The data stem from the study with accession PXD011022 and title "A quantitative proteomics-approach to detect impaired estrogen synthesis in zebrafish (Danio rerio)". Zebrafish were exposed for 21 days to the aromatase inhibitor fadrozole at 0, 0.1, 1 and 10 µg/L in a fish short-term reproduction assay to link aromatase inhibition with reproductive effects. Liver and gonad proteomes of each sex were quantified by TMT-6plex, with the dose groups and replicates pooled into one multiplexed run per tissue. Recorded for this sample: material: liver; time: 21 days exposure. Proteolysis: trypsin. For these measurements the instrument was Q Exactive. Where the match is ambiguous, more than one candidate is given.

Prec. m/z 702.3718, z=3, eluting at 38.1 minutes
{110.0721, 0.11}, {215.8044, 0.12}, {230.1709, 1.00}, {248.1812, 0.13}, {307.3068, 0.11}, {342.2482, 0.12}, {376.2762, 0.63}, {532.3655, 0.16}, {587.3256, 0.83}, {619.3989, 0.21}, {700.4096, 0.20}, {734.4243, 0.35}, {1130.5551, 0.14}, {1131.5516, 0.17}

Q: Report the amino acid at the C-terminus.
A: Lysine, written K.

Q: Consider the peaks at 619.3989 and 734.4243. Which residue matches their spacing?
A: Spacing 115.0254 -> aspartate (D), residue mass 115.0269.

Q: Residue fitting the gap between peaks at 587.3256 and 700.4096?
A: The separation is 113.0840, consistent with leucine or isoleucine (L/I) at residue mass 113.0841.

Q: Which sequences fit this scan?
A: [TMT6plex]-ELDLSNNDLQDSGVK[TMT6plex], confident

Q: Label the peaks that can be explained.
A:
230.1709	intact tag
376.2762	y1
532.3655	y3
587.3256	b3
619.3989	y4
700.4096	b4
734.4243	y5
1130.5551	b8
1131.5516	b8 isotope

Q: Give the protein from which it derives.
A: Uncharacterized protein (LOC100334202, A0AC58J4J4), residues 1653 to 1667 (shared; other genes: 208).

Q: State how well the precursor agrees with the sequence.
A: Calculated m/z: 702.3757; error: -5.6 ppm.

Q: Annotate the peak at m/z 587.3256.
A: m/z 587.3256 = b3; the first 3 residues (ELD), charge 1+.